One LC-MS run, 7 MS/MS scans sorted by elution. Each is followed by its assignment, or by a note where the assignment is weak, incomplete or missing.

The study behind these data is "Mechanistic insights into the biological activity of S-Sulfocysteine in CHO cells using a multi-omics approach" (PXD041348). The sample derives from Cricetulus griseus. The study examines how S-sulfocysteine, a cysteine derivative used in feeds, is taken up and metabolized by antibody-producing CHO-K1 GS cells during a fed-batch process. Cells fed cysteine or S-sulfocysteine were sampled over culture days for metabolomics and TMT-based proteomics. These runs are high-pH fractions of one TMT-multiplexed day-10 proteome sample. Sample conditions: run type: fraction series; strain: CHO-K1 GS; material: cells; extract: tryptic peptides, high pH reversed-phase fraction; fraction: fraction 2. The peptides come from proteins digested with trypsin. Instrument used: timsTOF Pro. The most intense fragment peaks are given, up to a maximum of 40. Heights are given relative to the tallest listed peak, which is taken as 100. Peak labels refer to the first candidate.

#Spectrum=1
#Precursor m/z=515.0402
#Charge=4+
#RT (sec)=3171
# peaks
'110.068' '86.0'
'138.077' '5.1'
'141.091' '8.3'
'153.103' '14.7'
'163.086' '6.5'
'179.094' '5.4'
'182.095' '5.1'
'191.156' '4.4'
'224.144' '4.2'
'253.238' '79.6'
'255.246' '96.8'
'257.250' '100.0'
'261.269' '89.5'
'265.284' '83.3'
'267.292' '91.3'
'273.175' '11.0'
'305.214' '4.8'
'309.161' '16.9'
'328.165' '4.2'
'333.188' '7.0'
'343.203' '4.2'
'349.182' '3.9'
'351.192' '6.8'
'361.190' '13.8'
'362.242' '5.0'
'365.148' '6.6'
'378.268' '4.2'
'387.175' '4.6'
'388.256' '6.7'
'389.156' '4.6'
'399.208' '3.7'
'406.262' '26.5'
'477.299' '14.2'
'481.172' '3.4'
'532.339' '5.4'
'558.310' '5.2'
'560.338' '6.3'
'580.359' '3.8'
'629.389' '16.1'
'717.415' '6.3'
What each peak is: no ion series assigned
Candidate peptides: unassigned
Neutral mass: 2056.132 Da

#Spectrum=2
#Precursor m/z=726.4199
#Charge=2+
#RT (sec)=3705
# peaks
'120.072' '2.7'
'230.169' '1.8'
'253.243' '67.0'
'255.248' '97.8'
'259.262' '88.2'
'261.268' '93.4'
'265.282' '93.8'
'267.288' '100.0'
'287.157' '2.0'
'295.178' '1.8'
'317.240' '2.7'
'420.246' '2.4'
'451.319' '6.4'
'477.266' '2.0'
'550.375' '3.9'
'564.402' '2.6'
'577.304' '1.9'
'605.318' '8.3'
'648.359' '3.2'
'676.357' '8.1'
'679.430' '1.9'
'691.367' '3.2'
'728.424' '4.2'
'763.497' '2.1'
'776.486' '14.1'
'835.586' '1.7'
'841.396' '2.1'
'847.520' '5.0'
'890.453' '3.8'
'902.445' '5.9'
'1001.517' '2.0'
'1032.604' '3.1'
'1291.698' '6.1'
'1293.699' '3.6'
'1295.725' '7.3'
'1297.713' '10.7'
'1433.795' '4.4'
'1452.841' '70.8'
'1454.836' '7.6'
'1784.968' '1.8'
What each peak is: 420.246 b1 | 451.319 y1 | 477.266 b2 | 605.318 b3 | 648.359 a4 | 676.357 b4 | 679.430 y3 | 776.486 y4 | 847.520 y5 | 902.445 b6 | 1001.517 b7 | 1032.604 y7
Candidate peptides:
1) (tmtpro)-DGQAPEVK(tmtpro), probability 90%
Monoisotopic mass: 1450.8277 Da
Precursor mass error: -1.7 ppm
Share of listed intensity explained: 8%
From protein: Adipocyte plasma membrane-associated protein (Apmap, G3H6Z8)
Protein's organism: Cricetulus griseus
Neutral mass: 1450.825 Da

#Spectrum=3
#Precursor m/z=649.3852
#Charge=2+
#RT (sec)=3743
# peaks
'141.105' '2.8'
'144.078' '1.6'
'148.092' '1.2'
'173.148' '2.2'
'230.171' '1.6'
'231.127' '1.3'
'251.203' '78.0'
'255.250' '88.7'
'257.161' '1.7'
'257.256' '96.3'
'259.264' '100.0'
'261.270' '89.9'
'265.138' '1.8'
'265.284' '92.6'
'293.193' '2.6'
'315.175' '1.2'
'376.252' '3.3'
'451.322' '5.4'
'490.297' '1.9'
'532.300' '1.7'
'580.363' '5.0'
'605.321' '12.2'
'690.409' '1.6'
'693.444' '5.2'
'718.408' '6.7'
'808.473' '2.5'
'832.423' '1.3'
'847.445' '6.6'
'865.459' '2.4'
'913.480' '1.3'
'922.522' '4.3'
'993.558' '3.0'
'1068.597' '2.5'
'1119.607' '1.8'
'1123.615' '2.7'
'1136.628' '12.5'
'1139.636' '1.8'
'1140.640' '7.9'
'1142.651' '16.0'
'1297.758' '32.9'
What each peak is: 376.252 b1 | 451.322 y1 | 490.297 b3 | 580.363 y2 | 605.321 b4 | 690.409 a5 | 693.444 y3 | 718.408 b5 | 808.473 y4 | 847.445 b6 | 922.522 y6 | 1297.758 parent
Candidate peptides:
1) (tmtpro)-AGGDLEK(tmtpro), probability 80%
Neutral mass: 1296.756 Da

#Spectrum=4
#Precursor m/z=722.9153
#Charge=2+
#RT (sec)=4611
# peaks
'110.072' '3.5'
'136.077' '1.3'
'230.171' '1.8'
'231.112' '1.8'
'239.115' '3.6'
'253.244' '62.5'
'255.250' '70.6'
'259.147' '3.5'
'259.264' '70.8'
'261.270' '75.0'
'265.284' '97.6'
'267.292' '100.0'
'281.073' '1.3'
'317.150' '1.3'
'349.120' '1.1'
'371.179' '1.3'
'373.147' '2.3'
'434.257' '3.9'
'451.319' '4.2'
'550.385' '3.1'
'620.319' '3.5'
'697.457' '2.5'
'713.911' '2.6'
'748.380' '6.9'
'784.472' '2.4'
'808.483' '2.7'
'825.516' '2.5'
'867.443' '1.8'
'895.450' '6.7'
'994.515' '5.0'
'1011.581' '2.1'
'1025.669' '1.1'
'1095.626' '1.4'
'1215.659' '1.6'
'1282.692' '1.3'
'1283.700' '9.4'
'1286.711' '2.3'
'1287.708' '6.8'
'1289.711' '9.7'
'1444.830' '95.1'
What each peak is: 434.257 b1 | 451.319 y1 | 550.385 y2 | 620.319 b3 | 697.457 y3 | 713.911 parent-H2O++ | 748.380 b4 | 808.483 y4-NH3 | 825.516 y4 | 895.450 b5 | 994.515 b6 | 1011.581 y6 | 1444.830 parent
Candidate peptides:
1) (tmtpro)-EGEQFVK(tmtpro), probability 80%
Neutral mass: 1443.816 Da

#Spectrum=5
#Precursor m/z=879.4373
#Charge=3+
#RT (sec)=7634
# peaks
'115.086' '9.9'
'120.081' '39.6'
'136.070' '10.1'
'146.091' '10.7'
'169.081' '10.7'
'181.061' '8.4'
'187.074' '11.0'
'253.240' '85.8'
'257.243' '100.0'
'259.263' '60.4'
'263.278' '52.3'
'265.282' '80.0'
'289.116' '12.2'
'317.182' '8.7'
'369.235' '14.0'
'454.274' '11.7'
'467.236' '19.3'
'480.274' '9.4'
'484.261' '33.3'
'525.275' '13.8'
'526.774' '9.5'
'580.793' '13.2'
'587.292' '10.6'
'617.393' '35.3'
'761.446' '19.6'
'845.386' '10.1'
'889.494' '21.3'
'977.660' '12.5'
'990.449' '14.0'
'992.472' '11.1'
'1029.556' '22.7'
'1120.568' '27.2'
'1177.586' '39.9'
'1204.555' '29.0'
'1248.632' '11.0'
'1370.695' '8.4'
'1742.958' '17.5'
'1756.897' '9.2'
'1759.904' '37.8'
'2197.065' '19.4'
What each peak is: 120.081 imm F | 484.261 y4 | 617.393 b3 | 761.446 b5 | 889.494 b6 | 990.449 y8 | 1120.568 b8 | 1177.586 b9 | 1204.555 y10 | 1248.632 b10
Candidate peptides:
1) (tmtpro)-ALQSGQC(cam)AGAALDVFTEEPPRD, probability 90%
Monoisotopic mass: 2635.2873 Da
Precursor mass error: +1.1 ppm
Share of listed intensity explained: 28%
From protein: D-3-phosphoglycerate dehydrogenase (Phgdh, G3HP75)
Protein's organism: Cricetulus griseus
Neutral mass: 2635.290 Da

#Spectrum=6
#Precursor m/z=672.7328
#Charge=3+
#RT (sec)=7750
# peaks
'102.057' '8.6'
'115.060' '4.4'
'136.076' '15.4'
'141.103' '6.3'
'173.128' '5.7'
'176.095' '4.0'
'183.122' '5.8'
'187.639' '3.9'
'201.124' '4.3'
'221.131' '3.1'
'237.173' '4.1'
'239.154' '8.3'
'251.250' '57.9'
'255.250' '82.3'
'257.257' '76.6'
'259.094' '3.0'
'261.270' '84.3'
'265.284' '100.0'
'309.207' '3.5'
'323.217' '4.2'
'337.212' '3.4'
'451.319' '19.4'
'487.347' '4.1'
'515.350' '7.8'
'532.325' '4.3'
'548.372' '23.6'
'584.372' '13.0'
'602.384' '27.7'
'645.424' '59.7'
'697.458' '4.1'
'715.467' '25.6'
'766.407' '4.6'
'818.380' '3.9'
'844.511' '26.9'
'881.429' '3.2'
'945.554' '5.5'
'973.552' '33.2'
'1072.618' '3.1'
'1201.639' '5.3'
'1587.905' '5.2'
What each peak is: 323.217 y3++ | 451.319 y1 | 515.350 b2 | 548.372 y2 | 584.372 b3-H2O | 602.384 b3 | 645.424 y3 | 697.458 b4-H2O | 715.467 b4 | 844.511 b5 | 945.554 a6 | 973.552 b6 | 1072.618 b7
Candidate peptides:
1) (tmtpro)-PLSIEEVEVAPPK(tmtpro), probability 99%
Monoisotopic mass: 2015.1800 Da
Precursor mass error: -1.7 ppm
Share of listed intensity explained: 33%
Neutral mass: 2015.177 Da

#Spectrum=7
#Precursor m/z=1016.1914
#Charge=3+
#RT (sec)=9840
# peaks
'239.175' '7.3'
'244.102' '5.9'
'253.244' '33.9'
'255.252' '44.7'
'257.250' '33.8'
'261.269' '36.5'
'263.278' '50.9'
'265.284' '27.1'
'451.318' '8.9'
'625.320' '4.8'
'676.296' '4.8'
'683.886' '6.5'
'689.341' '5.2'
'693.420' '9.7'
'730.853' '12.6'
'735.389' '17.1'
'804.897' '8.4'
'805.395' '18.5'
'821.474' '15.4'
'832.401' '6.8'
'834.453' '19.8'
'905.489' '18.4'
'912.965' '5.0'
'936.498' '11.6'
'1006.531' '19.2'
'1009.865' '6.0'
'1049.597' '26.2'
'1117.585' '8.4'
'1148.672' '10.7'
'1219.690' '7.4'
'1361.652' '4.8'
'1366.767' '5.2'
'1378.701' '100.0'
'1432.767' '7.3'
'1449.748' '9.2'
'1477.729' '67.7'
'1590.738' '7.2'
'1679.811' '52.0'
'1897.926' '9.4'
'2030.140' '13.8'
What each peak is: 451.318 y1 | 683.886 y9++ | 693.420 y3 | 735.389 b4 | 821.474 y4 | 834.453 b5 | 905.489 b6 | 936.498 y5 | 1006.531 b7 | 1009.865 parent-H2O+++ | 1049.597 y6 | 1117.585 b8-H2O | 1148.672 y7 | 1219.690 y8 | 1361.652 b10-NH3 | 1366.767 y9 | 1477.729 b11 | 1590.738 b12-H2O | 1679.811 b13 | 1897.926 b15
Candidate peptides:
1) (tmtpro)-DDTVVATENEVMAFAVLDQNQK(tmtpro) picked at isotope +1, probability 99%
Monoisotopic mass: 3044.5622 Da
Share of listed intensity explained: 43%
From protein: Adenosine kinase (ADK, P55262)
Protein's organism: Cricetulus griseus
Neutral mass: 3045.552 Da (M+1 peak)